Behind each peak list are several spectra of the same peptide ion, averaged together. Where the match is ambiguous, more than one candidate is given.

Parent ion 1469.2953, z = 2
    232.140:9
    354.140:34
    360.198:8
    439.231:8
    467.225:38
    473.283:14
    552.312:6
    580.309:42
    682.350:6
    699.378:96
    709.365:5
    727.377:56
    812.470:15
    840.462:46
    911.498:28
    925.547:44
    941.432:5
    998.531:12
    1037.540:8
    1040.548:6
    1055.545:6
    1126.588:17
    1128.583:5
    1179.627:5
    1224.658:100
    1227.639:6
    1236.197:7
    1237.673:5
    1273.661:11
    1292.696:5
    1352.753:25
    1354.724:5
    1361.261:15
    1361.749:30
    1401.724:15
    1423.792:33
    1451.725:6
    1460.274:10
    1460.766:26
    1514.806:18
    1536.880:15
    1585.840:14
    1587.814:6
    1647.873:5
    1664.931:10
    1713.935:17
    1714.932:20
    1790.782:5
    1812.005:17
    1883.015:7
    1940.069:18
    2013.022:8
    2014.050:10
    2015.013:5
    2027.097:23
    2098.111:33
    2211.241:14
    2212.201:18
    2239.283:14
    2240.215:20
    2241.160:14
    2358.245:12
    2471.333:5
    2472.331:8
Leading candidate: TDHILFIASGAFQIAKPSDLIPELQGR
P(correct): 0.99
Matched intensity: 89%
Backbone bonds with an ion: 21 of 26
Protein match: ATP-dependent protease ATPase subunit HslU (hslU, P0A6H5)
Protein positions: 299-325
Organism: Escherichia coli
Peaks accounted for:
    232.140:9 = y2
    354.140:34 = b3
    360.198:8 = y3
    439.231:8 = a4
    467.225:38 = b4
    473.283:14 = y4
    552.312:6 = a5
    580.309:42 = b5
    682.350:6 = y6-NH3
    699.378:96 = y6
    709.365:5 = b6-H2O
    727.377:56 = b6
    812.470:15 = y7
    840.462:46 = b7
    911.498:28 = b8
    925.547:44 = y8
    941.432:5 = ?
    998.531:12 = b9
    1037.540:8 = b10-H2O
    1040.548:6 = ?
    1055.545:6 = b10
    1126.588:17 = b11
    1128.583:5 = ?
    1179.627:5 = y22²⁺
    1224.658:100 = y11
    1227.639:6 = ?
    1236.197:7 = y23²⁺
    1237.673:5 = ?
    1273.661:11 = b12
    1292.696:5 = ?
    1352.753:25 = y12
    1354.724:5 = ?
    1361.261:15 = y25²⁺
    1361.749:30 = y25²⁺ 13C
    1401.724:15 = b13
    1423.792:33 = y13
    1451.725:6 = ?
    1460.274:10 = precursor-H2O²⁺
    1460.766:26 = precursor-NH3²⁺
    1514.806:18 = b14
    1536.880:15 = y14
    1585.840:14 = b15
    1587.814:6 = ?
    1647.873:5 = ?
    1664.931:10 = y15
    1713.935:17 = b16
    1714.932:20 = b16 13C
    1790.782:5 = ?
    1812.005:17 = y16
    1883.015:7 = y17
    1940.069:18 = y18
    2013.022:8 = b19
    2014.050:10 = b19 13C
    2015.013:5 = ?
    2027.097:23 = y19
    2098.111:33 = y20
    2211.241:14 = y21
    2212.201:18 = ?
    2239.283:14 = ?
    2240.215:20 = ?
    2241.160:14 = ?
    2358.245:12 = y22
    2471.333:5 = y23
    2472.331:8 = y23 13C

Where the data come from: The biological source of the sample is Escherichia coli. The technique used to fragment the peptides was HCD.